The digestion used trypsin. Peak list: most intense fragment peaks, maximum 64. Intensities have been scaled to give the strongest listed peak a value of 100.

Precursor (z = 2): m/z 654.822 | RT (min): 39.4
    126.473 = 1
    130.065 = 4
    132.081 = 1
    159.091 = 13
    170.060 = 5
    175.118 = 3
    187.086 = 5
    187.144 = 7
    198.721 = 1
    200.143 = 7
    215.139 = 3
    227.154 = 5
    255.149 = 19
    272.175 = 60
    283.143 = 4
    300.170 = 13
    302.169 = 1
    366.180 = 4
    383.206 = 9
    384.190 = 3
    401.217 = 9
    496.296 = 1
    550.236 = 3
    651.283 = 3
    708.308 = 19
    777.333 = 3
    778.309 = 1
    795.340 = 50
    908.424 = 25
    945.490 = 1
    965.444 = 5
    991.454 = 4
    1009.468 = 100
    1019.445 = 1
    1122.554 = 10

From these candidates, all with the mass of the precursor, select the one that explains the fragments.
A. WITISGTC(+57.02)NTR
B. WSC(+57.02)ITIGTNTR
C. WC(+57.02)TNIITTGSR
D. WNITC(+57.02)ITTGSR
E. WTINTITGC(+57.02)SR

Chosen: A (WITISGTC(+57.02)NTR). b and y ions with a match: 10 for A, 2 for B, 2 for C, 2 for D and 4 for E.

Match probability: 99%
Marked peaks: 1009.468 [y9]; 272.175 [a2]; 795.340 [y7]; 908.424 [y8]; 708.308 [y6]; 300.170 [b2]; 159.091 [immonium W]; 1122.554 [y10]; 401.217 [b3]; 383.206 [b3-H2O]; 187.144 [internal IT-CO]; 991.454 [y9-H2O]; 651.283 [y5]; 550.236 [y4]; 215.139 [internal IT]; 777.333 [y7-H2O]; 175.118 [y1]; 778.309 [y7-NH3]; 302.169 [internal TIS]; 496.296 [b4-H2O]